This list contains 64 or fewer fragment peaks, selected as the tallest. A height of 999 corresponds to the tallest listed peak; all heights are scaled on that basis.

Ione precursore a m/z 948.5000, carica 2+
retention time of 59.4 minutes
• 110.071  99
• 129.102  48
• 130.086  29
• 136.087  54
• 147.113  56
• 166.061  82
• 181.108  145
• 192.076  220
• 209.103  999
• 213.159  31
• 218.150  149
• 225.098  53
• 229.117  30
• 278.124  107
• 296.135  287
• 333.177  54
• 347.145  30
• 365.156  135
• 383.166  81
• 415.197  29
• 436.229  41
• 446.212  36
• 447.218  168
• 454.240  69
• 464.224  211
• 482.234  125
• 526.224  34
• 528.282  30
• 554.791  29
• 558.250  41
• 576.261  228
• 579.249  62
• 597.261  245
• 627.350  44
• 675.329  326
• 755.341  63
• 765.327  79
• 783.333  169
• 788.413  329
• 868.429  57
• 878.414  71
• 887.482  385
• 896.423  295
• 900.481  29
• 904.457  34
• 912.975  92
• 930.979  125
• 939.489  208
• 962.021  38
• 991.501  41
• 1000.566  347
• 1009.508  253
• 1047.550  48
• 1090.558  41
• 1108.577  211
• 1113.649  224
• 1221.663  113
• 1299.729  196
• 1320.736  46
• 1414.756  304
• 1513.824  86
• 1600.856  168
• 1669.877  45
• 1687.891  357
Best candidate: AHSSVDWLIVIVENDAK (0.99)
Modifications: none
Elemental formula: C85H134N22O27
Monoisotopic mass: 1894.9789 Da
Mass error: +3.5 ppm
Intensity explained: 91%
Labelled peaks: 110.07 (imm. H); 129.10 (y1-H2O); 130.09 (y1-NH3); 147.11 (y1); 181.11 (a2); 209.10 (b2); 213.16 (internal IV); 218.15 (y2); 225.10 (internal HS); 229.12 (internal VE); 278.12 (b3-H2O); 296.14 (b3); 333.18 (y3); 365.16 (b4-H2O); 383.17 (b4); 415.20 (internal DWL); 447.22 (y4); 454.24 (a5); 464.22 (b5-H2O); 482.23 (b5); 528.28 (internal DWLI); 554.79 (b10²⁺); 558.25 (y5-H2O); 576.26 (y5); 579.25 (b6-H2O); 597.26 (b6); 675.33 (y6); 755.34 (a7); 765.33 (b7-H2O); 783.33 (b7); 788.41 (y7); 868.43 (a8); 878.41 (b8-H2O); 887.48 (y8); 896.42 (b8); 904.46 (y16-NH3²⁺); 912.98 (y16²⁺); 939.49 (precursor-H2O²⁺); 991.50 (b9-H2O); 1000.57 (y9); 1009.51 (b9); 1090.56 (b10-H2O); 1108.58 (b10); 1113.65 (y10); 1221.66 (b11); 1299.73 (y11); 1320.74 (b12); 1414.76 (y12); 1513.82 (y13); 1600.86 (y14); 1669.88 (y15-H2O); 1687.89 (y15)

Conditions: Source organism: Homo sapiens. Cleavage enzyme: trypsin. The fragmentation method was HCD.